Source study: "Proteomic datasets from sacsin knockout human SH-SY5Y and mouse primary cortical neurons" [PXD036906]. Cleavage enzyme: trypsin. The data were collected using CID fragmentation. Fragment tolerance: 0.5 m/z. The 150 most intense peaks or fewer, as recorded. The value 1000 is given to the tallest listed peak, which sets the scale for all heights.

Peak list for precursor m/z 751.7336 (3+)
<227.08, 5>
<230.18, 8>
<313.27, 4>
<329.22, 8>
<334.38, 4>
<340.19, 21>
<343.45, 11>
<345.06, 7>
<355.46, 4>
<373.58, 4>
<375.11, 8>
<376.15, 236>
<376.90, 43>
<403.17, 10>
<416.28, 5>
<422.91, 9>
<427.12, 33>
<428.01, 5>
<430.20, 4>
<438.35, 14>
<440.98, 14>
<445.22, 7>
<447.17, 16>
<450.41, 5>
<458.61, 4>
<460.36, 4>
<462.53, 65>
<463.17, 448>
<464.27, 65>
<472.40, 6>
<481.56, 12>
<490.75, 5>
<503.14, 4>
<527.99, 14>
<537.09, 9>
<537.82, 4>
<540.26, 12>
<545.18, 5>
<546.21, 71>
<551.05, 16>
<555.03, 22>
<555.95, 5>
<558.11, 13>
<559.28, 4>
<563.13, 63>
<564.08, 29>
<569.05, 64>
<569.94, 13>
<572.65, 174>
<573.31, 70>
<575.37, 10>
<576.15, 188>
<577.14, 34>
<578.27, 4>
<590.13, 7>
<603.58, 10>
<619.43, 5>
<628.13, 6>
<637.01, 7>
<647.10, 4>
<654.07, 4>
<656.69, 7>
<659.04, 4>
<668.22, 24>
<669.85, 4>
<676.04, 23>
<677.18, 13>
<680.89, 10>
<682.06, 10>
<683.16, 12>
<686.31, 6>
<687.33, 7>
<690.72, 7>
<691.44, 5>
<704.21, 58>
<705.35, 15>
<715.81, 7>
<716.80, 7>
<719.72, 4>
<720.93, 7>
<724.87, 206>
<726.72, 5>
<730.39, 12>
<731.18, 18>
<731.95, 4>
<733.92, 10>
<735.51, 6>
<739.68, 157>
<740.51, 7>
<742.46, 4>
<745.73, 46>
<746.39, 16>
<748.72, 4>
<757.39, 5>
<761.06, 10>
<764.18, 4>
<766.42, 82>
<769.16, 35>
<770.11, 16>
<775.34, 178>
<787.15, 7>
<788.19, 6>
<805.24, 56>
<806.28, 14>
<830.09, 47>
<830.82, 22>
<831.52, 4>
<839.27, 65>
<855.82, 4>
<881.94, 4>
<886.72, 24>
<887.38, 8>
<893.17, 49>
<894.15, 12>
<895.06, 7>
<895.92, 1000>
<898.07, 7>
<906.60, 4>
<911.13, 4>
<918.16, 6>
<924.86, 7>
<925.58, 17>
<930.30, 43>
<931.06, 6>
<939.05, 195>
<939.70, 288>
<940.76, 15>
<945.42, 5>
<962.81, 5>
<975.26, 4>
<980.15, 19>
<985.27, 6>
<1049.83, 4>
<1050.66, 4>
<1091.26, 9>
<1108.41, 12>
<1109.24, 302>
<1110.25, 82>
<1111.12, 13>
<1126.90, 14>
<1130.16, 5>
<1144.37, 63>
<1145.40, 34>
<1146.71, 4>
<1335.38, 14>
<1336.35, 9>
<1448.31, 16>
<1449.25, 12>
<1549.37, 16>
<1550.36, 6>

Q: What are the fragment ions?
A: 376.15 [y1 +K(tmt)], 463.17 [y2 +S], 576.15 [y3 +L], 704.21 [y4 +Q], 805.24 [y5 +T], 1144.37 [y8 +PEL], 572.65 [y8²⁺], 893.17 [b7], 1109.24 [b9 +SE], 555.03 [b9²⁺], 668.22 [b11²⁺ +PE], 724.87 [b12²⁺ +L], 775.34 [b13²⁺ +T], 839.27 [b14²⁺ +Q], 895.92 [b15²⁺ +L], 939.70 [b16²⁺ +S], 546.21 [b9-H2O²⁺], 766.42 [b13-H2O²⁺], 830.09 [b14-H2O²⁺], 886.72 [b15-H2O²⁺], 930.30 [b16-H2O²⁺], 464.27 [y2 M+1], 577.14 [y3 M+1], 705.35 [y4 M+1], 806.28 [y5 M+1], 894.15 [b7 M+1], 1110.25 [b9 M+1], 1145.40 [y8 M+1]

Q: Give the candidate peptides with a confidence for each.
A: (tmt)-VSSSSSESEPELTQLSK(tmt)
Chance of being right: 99%

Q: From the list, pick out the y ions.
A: y1, y2, y3, y4, y5 and y8.